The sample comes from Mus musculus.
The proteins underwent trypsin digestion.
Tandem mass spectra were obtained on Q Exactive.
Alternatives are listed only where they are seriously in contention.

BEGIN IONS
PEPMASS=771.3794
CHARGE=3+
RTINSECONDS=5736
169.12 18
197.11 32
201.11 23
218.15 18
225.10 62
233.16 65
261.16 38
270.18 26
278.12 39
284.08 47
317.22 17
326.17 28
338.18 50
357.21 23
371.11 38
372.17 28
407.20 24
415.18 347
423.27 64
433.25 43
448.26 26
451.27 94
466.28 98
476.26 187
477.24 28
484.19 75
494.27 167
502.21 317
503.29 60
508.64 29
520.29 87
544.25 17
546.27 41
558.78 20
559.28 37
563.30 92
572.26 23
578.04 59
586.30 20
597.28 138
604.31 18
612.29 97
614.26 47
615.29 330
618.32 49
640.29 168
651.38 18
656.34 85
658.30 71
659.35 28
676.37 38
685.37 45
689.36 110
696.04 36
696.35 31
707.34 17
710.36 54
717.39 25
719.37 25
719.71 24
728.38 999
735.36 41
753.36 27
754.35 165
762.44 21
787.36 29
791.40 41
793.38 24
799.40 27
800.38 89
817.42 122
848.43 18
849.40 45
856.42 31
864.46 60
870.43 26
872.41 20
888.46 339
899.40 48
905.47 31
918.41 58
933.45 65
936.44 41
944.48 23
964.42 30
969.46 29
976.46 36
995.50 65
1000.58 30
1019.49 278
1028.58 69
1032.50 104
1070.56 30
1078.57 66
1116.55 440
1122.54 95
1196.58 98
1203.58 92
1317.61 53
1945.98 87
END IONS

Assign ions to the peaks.
218.15 y2 +AK, 317.22 y3 +V, 503.29 y4 +W, 618.32 y5 +D, 689.36 y6 +A, 817.42 y7 +Q, 888.46 y8 +A, 1019.49 y9 +M, 1116.55 y10 +P, 558.78 y10++, 1203.58 y11 +S, 1317.61 y12 +N, 261.16 b2 +LF, 717.39 b6, 864.46 b7 +F, 995.50 b8 +M, 1196.58 b10 +NS, 799.40 y7-H2O, 800.38 y7-NH3, 870.43 y8-H2O, 546.27 b9-H2O++, 233.16 a2, 614.26 internal PMAQAD

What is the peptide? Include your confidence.
LFVDKNFMNSPMAQADWVAK
Posterior probability: 0.99

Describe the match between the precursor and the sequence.
Since the calculated m/z is 771.3783, the error works out to +1.5 ppm.

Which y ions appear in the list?
y2, y3, y4, y5, y6, y7, y8, y9, y10, y11 and y12.